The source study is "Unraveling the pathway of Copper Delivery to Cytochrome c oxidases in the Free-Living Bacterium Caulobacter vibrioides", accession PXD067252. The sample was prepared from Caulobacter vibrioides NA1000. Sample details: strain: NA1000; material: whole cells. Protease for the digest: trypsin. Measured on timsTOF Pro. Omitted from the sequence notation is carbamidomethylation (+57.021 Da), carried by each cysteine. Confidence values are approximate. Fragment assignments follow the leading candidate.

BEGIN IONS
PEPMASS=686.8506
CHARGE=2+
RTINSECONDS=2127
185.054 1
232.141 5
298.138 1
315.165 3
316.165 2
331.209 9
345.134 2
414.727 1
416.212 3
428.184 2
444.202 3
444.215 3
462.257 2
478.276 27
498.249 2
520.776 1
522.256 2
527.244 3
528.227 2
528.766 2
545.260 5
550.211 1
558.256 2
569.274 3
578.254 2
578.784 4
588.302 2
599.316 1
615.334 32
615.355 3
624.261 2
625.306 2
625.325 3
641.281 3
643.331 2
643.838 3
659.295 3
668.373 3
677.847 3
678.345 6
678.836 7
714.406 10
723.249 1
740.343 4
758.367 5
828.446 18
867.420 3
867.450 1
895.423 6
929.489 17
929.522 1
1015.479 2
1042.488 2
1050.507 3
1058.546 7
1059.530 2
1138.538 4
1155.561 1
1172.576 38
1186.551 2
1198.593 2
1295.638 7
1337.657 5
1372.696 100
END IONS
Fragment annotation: 232.141 = y2 | 331.209 = y3 | 478.276 = y4 | 615.334 = y5 | 714.406 = y6 | 828.446 = y7 | 414.727 = y7²⁺ | 929.489 = y8 | 1058.546 = y9 | 1172.576 = y10 | 643.331 = y11²⁺ | 315.165 = b3 | 444.215 = b4 | 545.260 = b5 | 659.295 = b6 | 758.367 = b7 | 895.423 = b8 | 1042.488 = b9 | 1198.593 = b11 | 520.776 = y9-H2O²⁺ | 1155.561 = y10-NH3 | 298.138 = b3-NH3 | 527.244 = b5-H2O | 528.227 = b5-NH3 | 641.281 = b6-H2O | 740.343 = b7-H2O | 416.212 = a4 | 677.847 = p-H2O²⁺ | 678.345 = p-NH3²⁺ | 1372.696 = p | 498.249 = internal-NVHF | 643.838 = y11²⁺+i
Top hit: SLNETNVHFVGR
Posterior probability: 99%
Could also be: nothing close
Modifications: none; Formula: C59H93N19O19; Intensity explained: 80%; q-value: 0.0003; Protein: UDP-galactopyranose mutase (CCNA_00465, A0A0H3C4Q9); Location: 333-344; Protein's organism: Caulobacter vibrioides; Neutral mass: 1371.687 Da